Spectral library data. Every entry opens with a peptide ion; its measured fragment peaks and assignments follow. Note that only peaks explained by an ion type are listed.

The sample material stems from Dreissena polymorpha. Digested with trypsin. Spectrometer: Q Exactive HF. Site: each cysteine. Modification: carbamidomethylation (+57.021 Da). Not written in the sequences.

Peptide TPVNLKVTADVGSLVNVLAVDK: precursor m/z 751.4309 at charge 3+
171.112|38 [a2]
173.092|15 [TA internal]
173.128|22 [VT-CO internal]
199.108|32 [b2]
201.123|69 [VT internal]
214.118|48 [VN internal]
244.129|17 [y2-H2O]
262.139|49 [y2]
288.119|22 [TAD internal]
298.176|24 [b3]
311.171|16 [PVN internal]
313.186|22 [VNV internal]
327.203|37 [b6²⁺]
361.209|39 [y3]
398.239|38 [NVLA internal]
412.218|22 [b4]
432.244|80 [y4]
497.309|33 [a5]
520.294|35 [b10²⁺]
525.308|38 [b5]
545.329|62 [y5]
632.852|24 [b13-H2O²⁺]
644.401|31 [y6]
653.394|17 [b6]
758.442|100 [y7]
853.504|19 [b8]
857.509|86 [y8]
970.585|18 [y9]
1039.578|40 [b10]
1057.621|20 [y10]
1114.648|61 [y11]
Est. probability: 99%

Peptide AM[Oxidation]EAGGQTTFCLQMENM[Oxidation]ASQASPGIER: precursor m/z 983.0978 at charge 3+
219.080|16 [b2]
242.151|4 [LQ internal]
262.085|10 [NM[Oxidation] internal]
304.160|15 [y2]
348.121|18 [b3]
402.180|10 [CLQ internal]
419.157|8 [b4]
474.266|4 [y4]
554.294|8 [y5-NH3]
571.320|100 [y5]
640.342|4 [y6-H2O]
658.353|57 [y6]
661.258|4 [b7]
729.390|52 [y7]
762.314|3 [b8]
857.449|25 [y8]
944.480|58 [y9]
1015.513|41 [y10]
1162.547|4 [y11]
1163.543|4 [y11 M+1]
1170.463|3 [b11]
1341.642|10 [y13-CH4SO]
1405.634|8 [y13]
1536.694|4 [y14]
Est. probability: 95%